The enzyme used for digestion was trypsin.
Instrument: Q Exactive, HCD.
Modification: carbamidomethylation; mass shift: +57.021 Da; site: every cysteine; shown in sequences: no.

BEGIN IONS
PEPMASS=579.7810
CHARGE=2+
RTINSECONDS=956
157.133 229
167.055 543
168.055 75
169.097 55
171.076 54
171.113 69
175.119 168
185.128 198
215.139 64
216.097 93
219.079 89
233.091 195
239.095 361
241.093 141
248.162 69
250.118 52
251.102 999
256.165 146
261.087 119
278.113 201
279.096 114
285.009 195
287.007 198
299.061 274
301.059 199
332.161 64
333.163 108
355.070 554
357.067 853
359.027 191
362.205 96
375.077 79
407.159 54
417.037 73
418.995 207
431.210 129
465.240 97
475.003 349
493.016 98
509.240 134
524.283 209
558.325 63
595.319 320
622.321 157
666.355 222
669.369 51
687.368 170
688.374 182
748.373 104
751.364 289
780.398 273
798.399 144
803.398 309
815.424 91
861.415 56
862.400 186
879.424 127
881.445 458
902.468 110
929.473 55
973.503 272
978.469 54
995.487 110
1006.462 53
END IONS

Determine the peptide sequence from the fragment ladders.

For precursor m/z 579.7810 and charge 2+: neutral mass 1157.547 Da.

Reading the y ions from the C-terminus, with water plus a proton (19.018) as the start:
y1 175.119: +156.101 = R
y(n) 524.283: +349.164 = residues not identified by this step
y(n) 595.319: +71.036 = A
y(n) 666.355: +71.036 = A
y(n) 780.398: +114.043 = N
y(n) 881.445: +101.047 = T
y(n) 995.487: +114.042 = N
Subtract the last y ion from the whole peptide (MH+): 163.07 = Y

These steps get as far as YNTNAA(349.164 Da)R, leaving the gaps open.

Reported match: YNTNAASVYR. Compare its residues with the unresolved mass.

Gap 349.164 -> SVY (349.164)
Calculated mass 1157.547 Da; observed 1157.547 Da.

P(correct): 0.99
Fragment matches:
ion	m/z
y1	175.119
y4	524.283
y5	595.319
y6	666.355
y7	780.398
y8	881.445
y9	995.487
b2	278.113
y9-NH3	978.469
b2-NH3	261.087
a2	250.118
Likely co-fragmented peptide: DYQELM[Oxidation]NTK (2+), giving y2 248.162, b2 279.096, y3 362.205, b3 407.159, y4 509.240, y5 622.321, y6 751.364, y7 879.424